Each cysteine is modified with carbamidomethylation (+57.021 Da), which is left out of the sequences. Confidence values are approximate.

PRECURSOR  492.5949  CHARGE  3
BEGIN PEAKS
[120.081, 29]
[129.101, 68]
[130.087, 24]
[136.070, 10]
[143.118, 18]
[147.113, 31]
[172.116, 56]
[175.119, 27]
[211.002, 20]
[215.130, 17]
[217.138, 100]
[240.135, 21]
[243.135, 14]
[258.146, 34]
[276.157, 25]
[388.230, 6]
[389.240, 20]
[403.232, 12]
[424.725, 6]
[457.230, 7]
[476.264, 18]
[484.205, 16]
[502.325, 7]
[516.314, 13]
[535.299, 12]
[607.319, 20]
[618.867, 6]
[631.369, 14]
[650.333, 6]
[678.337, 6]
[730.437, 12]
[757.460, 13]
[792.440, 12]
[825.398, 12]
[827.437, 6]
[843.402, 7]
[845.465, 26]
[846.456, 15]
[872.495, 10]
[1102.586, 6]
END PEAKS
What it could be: {"MIEEKDVEIIEK": "99%"}
Mods: none | Elemental formula: C64H110N14O23S | Calculated monoisotopic mass: 1474.7589 Da | Intensity explained: 43% | Cleavages seen: 7 of 11 | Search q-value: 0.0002 | Source protein: DNA-directed RNA polymerase subunit beta' (rpoC, Q57CP9) | Taxon: Brucella abortus | Neutral mass: 1474.763 Da | Order not fixed by the main ion series: M1-K5
Annotation:
mz,ion
147.113,y1
276.157,y2
389.240,y3
502.325,y4
631.369,y5
730.437,y6
845.465,y7
130.087,y1-NH3
258.146,y2-H2O
607.319,y10-H2O²⁺
217.138,a2
243.135,int. IE
457.230,int. DVEI

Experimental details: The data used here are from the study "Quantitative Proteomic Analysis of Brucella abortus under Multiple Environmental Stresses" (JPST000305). The sample was taken from Brucella abortus. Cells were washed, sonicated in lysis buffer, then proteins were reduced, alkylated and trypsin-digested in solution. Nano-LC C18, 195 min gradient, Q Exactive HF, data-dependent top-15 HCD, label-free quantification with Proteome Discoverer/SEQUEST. The sample: strain: 104-M; material: cells. The enzyme used for digestion was trypsin.